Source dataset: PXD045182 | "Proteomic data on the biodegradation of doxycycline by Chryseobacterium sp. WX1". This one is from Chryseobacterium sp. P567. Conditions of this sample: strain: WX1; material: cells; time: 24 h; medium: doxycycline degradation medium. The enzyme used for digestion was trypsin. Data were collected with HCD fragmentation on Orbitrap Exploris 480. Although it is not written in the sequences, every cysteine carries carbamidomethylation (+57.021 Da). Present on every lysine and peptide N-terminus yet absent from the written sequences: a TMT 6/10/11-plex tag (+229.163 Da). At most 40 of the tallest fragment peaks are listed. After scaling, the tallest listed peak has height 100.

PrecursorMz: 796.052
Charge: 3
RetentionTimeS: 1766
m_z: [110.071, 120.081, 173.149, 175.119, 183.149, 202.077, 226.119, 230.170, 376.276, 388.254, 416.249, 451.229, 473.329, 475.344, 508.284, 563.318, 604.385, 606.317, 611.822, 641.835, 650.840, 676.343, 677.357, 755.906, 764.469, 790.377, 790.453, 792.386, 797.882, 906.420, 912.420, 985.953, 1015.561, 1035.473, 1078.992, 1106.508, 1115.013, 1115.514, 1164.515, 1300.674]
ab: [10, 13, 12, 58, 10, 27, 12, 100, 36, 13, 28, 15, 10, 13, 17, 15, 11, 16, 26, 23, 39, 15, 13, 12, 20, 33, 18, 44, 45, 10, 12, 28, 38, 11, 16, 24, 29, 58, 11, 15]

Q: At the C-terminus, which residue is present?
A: R, that is, arginine.

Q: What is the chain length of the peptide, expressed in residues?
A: The peptide has 15 residues.

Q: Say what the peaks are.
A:
m/z 175.119: y1
m/z 451.229: y3
m/z 226.119: y3++
m/z 611.822: y8++
m/z 676.343: y9++
m/z 797.882: y11++
m/z 912.420: y13++
m/z 985.953: y14++
m/z 416.249: b1
m/z 563.318: b2
m/z 677.357: b3
m/z 792.386: b4
m/z 1035.473: b6
m/z 1164.515: b7
m/z 388.254: a1
m/z 790.377: parent-NH3+++
m/z 120.081: Imm-F
m/z 230.170: cleaved tag

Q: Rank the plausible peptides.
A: WFNDNEEGNKNEFER (99%)

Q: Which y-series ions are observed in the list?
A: y1, y3, y8, y9, y11, y13 and y14.

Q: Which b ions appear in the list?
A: b1, b2, b3, b4, b6 and b7.

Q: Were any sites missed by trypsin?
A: missed=1; after K10.